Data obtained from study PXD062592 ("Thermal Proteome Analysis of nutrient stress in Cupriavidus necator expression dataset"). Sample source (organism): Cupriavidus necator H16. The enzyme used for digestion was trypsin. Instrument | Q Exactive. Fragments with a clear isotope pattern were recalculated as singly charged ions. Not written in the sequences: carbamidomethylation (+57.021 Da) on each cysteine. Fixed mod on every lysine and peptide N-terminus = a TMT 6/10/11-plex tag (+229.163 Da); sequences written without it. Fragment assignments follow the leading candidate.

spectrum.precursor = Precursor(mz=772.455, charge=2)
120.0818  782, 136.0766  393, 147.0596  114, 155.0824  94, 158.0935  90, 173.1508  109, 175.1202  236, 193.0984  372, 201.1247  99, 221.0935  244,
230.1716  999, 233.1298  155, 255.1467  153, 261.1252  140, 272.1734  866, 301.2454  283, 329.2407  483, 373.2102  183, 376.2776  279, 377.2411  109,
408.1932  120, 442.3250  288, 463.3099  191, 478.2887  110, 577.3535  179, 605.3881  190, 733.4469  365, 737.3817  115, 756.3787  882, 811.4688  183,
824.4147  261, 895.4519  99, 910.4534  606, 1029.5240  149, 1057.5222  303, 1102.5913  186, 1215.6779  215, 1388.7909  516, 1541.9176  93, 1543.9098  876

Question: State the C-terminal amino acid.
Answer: Arginine, R.

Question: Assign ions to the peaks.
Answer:
m/z 175.1202: y1
m/z 272.1734: y2
m/z 811.4688: y7
m/z 1102.5913: y9
m/z 1215.6779: y10
m/z 329.2407: b1
m/z 442.3250: b2
m/z 605.3881: b3
m/z 733.4469: b4
m/z 158.0935: y1-NH3
m/z 255.1467: y2-NH3
m/z 301.2454: a1
m/z 1543.9098: precursor
m/z 136.0766: imm(Y)
m/z 230.1716: intact tag

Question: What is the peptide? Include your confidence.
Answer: VIYQPVTIEPR
How sure: 99%

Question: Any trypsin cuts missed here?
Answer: No.